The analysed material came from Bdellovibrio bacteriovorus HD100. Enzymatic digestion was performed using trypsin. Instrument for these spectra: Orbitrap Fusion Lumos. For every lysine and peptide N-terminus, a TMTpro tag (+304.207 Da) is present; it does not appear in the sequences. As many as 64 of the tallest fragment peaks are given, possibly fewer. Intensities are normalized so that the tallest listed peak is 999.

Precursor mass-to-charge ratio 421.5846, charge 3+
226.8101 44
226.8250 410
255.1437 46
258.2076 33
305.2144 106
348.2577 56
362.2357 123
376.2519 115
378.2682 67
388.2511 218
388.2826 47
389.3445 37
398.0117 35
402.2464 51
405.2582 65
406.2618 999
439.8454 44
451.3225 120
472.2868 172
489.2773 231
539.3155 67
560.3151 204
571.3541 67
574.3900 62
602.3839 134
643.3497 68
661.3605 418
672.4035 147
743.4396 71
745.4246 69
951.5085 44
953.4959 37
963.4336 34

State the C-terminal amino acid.
R, that is, arginine.

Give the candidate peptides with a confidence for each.
1) TPVTASNIR - 0.99

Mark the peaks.
305.21	intact tag
378.27	a1
402.25	y3
406.26	b1
489.28	y4
560.32	y5
574.39	a3
602.38	b3
643.35	y6-H2O
661.36	y6